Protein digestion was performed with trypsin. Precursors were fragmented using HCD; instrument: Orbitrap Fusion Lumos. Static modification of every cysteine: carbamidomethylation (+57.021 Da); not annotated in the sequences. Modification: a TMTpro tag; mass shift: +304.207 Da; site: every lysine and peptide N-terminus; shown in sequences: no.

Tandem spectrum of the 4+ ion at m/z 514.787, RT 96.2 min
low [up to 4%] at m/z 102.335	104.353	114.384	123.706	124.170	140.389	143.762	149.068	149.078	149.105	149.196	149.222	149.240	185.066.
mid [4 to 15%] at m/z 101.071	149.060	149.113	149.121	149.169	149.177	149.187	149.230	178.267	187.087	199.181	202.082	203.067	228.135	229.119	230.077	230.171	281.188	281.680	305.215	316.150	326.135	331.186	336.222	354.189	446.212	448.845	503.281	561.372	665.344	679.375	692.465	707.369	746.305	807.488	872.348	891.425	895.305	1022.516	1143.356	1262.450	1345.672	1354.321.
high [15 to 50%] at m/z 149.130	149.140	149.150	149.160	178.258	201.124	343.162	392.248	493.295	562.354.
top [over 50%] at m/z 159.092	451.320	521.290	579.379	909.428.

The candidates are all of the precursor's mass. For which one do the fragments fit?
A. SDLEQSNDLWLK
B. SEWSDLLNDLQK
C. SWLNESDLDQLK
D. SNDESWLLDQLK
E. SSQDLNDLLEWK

It's B: SEWSDLLNDLQK.

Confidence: 99%
Ions assigned:
101.07,imm(Q)
159.09,imm(W)
201.12,internal DL-CO
202.08,internal ND-CO
203.07,internal SD
228.14,internal LN
229.12,internal DL
230.08,internal ND
281.68,y2-NH3^2+
305.22,cleaved tag
316.15,internal SDL
343.16,internal LND
392.25,b1
451.32,y1
493.30,a2
503.28,b2-H2O
521.29,b2
561.37,y2-H2O
562.35,y2-NH3
579.38,y2
679.38,a3
692.47,y3
707.37,b3
807.49,y4
891.43,b5-H2O
909.43,b5
1022.52,b6